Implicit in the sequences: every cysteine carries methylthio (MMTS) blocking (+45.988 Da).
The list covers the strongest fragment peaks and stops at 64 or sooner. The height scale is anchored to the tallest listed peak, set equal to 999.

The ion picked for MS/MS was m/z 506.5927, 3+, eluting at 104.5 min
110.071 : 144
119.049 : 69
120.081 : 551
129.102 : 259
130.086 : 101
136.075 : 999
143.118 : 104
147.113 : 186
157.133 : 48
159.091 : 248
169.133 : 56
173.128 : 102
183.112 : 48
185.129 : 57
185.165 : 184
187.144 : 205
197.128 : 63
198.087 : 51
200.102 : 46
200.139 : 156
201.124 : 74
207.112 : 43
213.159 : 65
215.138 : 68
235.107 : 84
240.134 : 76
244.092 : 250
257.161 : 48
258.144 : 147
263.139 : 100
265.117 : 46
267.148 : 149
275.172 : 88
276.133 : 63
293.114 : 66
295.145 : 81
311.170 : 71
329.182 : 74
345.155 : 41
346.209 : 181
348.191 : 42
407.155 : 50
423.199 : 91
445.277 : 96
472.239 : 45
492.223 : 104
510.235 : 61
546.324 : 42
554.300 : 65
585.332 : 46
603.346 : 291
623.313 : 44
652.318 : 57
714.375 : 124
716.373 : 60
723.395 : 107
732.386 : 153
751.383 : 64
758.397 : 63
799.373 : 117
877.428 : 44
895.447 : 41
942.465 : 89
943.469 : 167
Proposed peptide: FFQSLYEGTVAQK
Probability: 99%
Monoisotopic mass: 1516.7562 Da
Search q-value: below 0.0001
Source protein: Mitofusin FZO1 (FZO1, P38297)
Location: 832-844
Organism: Saccharomyces cerevisiae
Precursor neutral mass: 1516.756 Da
Stretches of unproven order: none
Annotated peaks: 120.081 immonium F, 129.102 y1-H2O, 130.086 y1-NH3, 136.075 immonium Y, 147.113 y1, 173.128 internal SL-CO, 183.112 internal SL-H2O, 200.102 internal AQ, 201.124 internal SL, 257.161 y2-H2O, 258.144 y2-NH3, 265.117 internal YE-CO, 267.148 a2, 275.172 y2, 276.133 internal FQ, 293.114 internal YE, 295.145 b2, 329.182 y3-NH3, 346.209 y3, 423.199 b3, 445.277 y4, 492.223 b4-H2O, 510.235 b4, 546.324 y5, 585.332 y6-H2O, 603.346 y6, 623.313 b5, 714.375 y7-H2O, 732.386 y7, 877.428 y8-H2O, 895.447 y8

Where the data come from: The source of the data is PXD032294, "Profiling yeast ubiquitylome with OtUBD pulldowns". The analysed material came from Saccharomyces cerevisiae. Recorded for this sample: material: whole cell lysate, affinity pulldown eluate; medium: YPD; time: mid-exponential phase. The peptides result from digestion with trypsin. Note that the instrument was Q Exactive.